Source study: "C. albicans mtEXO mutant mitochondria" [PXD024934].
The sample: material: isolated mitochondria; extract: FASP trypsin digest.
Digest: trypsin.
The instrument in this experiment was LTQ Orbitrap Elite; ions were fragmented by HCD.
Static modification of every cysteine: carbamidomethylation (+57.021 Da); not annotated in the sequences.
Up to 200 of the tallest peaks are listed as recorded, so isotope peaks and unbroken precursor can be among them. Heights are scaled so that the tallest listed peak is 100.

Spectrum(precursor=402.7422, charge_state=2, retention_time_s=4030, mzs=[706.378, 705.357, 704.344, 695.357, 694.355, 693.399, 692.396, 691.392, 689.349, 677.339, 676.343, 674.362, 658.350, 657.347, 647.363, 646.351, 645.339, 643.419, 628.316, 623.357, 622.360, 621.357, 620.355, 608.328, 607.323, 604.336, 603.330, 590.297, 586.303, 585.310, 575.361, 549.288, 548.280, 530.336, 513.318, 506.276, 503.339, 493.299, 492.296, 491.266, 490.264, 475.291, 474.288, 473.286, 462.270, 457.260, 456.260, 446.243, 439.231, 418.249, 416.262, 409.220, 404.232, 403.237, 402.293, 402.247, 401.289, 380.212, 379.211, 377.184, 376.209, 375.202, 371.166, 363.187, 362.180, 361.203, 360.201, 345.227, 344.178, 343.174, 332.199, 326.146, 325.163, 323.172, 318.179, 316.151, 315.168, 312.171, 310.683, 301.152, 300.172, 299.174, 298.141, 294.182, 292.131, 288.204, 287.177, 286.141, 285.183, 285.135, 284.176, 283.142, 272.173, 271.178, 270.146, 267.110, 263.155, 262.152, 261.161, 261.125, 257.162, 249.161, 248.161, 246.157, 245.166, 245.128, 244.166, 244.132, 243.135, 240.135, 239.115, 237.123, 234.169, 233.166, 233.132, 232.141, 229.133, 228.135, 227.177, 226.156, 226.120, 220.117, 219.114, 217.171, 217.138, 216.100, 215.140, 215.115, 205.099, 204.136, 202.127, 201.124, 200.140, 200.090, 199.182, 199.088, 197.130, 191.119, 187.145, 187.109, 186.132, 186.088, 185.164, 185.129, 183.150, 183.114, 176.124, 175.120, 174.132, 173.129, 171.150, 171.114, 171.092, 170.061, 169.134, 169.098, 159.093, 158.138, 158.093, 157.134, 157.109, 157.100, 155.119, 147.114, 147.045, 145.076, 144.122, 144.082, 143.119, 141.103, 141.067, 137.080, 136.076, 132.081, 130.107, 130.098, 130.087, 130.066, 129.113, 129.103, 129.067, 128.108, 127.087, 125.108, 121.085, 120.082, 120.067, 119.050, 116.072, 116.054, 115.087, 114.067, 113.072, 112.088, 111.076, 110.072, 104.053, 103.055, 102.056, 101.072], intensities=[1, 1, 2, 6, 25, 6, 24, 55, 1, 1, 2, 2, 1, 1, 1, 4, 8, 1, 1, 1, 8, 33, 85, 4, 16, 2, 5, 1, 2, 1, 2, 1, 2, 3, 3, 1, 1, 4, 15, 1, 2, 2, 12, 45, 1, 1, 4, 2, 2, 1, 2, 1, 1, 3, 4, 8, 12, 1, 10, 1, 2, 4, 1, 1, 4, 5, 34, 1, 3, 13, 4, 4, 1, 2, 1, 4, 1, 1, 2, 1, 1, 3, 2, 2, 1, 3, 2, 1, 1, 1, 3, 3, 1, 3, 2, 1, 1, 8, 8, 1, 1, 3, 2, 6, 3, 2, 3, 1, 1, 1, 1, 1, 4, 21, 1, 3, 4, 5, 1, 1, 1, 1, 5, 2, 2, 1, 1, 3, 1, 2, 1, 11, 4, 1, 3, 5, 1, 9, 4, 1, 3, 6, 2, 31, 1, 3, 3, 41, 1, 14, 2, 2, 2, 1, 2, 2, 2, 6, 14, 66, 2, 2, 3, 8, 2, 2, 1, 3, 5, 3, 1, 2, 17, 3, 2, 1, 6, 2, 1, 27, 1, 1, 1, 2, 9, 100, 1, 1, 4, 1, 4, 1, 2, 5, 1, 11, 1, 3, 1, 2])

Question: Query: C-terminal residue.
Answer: It is arginine (R).

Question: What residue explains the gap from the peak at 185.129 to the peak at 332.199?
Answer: The gap is 147.070, which matches phenylalanine (F), residue mass 147.068.

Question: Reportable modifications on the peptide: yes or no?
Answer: The answer is no.

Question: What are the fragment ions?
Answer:
mz,ion
112.088,immonium R-17
120.082,immonium F
121.085,immonium F iso1
129.113,immonium R
157.109,y1-18
157.134,a2
158.093,y1-17
158.138,a2 iso1
175.120,y1
176.124,y1 iso1
185.129,b2
186.088,internal NA
186.132,b2 iso1
191.119,internal AF-28
200.140,internal LN-28
219.114,internal AF
220.117,internal AF iso1
228.135,internal LN
229.133,y2-17
233.166,internal FL-28
234.169,internal FL-28 iso1
246.157,y2
261.161,internal FL
299.174,internal LNA
310.683,y5(2+)
332.199,b3
343.174,y3-17
344.178,y3-17 iso1
360.201,y3
361.203,y3 iso1
375.202,internal FLN
376.209,internal FLN iso1
446.243,internal AFLN
456.260,y4-17
457.260,y4-17 iso1
473.286,y4
474.288,y4 iso1
475.291,y4 iso2
603.330,y5-17
604.336,y5-17 iso1
620.355,y5
621.357,y5 iso1
622.360,y5 iso2
623.357,y5 iso3
674.362,y6-17
691.392,y6
692.396,y6 iso1
693.399,y6 iso2

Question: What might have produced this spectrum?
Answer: LAFLNAR (0.99)